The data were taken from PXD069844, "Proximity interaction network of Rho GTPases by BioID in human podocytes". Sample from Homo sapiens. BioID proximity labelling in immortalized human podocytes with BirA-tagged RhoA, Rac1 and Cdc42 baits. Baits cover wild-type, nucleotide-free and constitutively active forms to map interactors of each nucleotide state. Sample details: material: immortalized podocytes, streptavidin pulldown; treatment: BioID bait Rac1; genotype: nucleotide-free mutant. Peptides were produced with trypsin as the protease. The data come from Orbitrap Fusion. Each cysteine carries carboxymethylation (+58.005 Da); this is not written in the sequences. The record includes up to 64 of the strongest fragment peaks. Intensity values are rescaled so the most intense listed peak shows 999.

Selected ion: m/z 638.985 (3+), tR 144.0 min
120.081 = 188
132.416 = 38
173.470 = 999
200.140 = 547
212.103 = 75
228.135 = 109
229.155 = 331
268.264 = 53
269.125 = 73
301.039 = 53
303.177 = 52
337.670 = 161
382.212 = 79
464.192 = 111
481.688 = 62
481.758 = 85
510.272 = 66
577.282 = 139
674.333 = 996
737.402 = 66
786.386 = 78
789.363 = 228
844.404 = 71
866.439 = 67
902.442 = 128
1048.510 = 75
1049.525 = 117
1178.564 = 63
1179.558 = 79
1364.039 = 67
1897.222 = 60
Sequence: NIPNGLQEFLDPLCQR
Confidence: 99%
Elemental formula: C83H131N23O27S; Explained intensity: 64%; Backbone bonds with an ion: 9 of 15; Protein's organism: Homo sapiens; Order taken from the database: N1-I2, P3-Q7, Q15-R16
Assigned peaks:
120.081 = 188 (imm F)
132.416 = 38 (?)
173.470 = 999 (?)
200.140 = 547 (a2)
212.103 = 75 (internal-PN)
228.135 = 109 (b2)
229.155 = 331 (?)
268.264 = 53 (?)
269.125 = 73 (internal-PNG)
301.039 = 53 (?)
303.177 = 52 (y2)
337.670 = 161 (y5++)
382.212 = 79 (internal-IPNG)
464.192 = 111 (y3)
481.688 = 62 (?)
481.758 = 85 (?)
510.272 = 66 (internal-PNGLQ)
577.282 = 139 (y4)
674.333 = 996 (y5)
737.402 = 66 (b7)
786.386 = 78 (?)
789.363 = 228 (y6)
844.404 = 71 (y14++)
866.439 = 67 (b8)
902.442 = 128 (y7)
1048.510 = 75 (?)
1049.525 = 117 (y8)
1178.564 = 63 (y9)
1179.558 = 79 (y9 M+1)
1364.039 = 67 (?)
1897.222 = 60 (?)